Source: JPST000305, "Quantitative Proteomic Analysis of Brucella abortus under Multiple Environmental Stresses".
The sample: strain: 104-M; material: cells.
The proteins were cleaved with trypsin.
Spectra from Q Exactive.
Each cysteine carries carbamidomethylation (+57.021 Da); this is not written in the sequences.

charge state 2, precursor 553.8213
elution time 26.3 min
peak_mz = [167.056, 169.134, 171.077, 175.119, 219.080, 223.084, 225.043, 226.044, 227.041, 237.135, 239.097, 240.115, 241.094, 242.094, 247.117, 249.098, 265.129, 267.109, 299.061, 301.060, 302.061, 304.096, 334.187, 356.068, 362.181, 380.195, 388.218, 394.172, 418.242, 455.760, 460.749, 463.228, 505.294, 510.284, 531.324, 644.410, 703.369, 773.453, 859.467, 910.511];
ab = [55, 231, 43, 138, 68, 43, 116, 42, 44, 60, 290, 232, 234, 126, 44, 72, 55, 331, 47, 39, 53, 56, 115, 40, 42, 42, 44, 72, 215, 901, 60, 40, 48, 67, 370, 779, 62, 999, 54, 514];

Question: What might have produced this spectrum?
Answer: PVHEILAATR
Estimated confidence: 0.99

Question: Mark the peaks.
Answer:
| m/z | ion |
|---|---|
| 175.119 | y1 +R |
| 418.242 | y4 +AAT |
| 531.324 | y5 +L |
| 644.410 | y6 +I |
| 773.453 | y7 +E |
| 910.511 | y8 +H |
| 455.760 | y8++ |
| 505.294 | y9++ +V |
| 334.187 | b3 +PVH |
| 463.228 | b4 +E |
| 169.134 | a2 |
| 237.135 | int VH |
| 249.098 | int HE-H2O |
| 267.109 | int HE |
| 362.181 | int HEI-H2O |
| 380.195 | int HEI |

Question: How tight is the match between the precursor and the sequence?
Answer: Calculated m/z 553.8195 implies an error of +3.3 ppm.

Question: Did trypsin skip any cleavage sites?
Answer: Missed cleavages: none.